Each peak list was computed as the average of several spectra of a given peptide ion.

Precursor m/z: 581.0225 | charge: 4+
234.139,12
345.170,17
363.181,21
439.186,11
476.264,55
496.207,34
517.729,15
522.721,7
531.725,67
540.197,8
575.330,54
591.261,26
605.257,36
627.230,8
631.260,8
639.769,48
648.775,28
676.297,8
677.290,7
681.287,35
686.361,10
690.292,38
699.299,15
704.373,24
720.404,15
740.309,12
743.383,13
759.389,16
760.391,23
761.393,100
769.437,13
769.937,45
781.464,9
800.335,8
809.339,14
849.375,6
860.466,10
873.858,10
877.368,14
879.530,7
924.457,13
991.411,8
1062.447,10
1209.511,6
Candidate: ATDDHSLHNAFSTYGEVLESK 0.99
Modified residues: none
Chemical formula: C100H149N27O37
Monoisotopic mass: 2320.0608 Da
Order not shown by the fragments: A1-H5, S20-K21
Ion assignments: 234.14 [y2 +SK]; 363.18 [y3 +E]; 476.26 [y4 +L]; 575.33 [y5 +V]; 704.37 [y6 +E]; 761.39 [y7 +G]; 924.46 [y8 +Y]; 540.20 [b5]; 627.23 [b6 +S]; 740.31 [b7 +L]; 877.37 [b8 +H]; 439.19 [b8^2]; 991.41 [b9 +N]; 496.21 [b9^2]; 1062.45 [b10 +A]; 531.73 [b10^2]; 1209.51 [b11 +F]; 605.26 [b11^2]; 648.78 [b12^2 +S]; 699.30 [b13^2 +T]; 809.34 [b15^2 +YG]; 873.86 [b16^2 +E]; 345.17 [y3-18]; 686.36 [y6-18]; 743.38 [y7-18]; 522.72 [b10-18^2]; 639.77 [b12-18^2]; 690.29 [b13-18^2]; 800.34 [b15-18^2]; 849.38 [a8]

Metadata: The sample is from Zea mays. Fragmentation type: CID.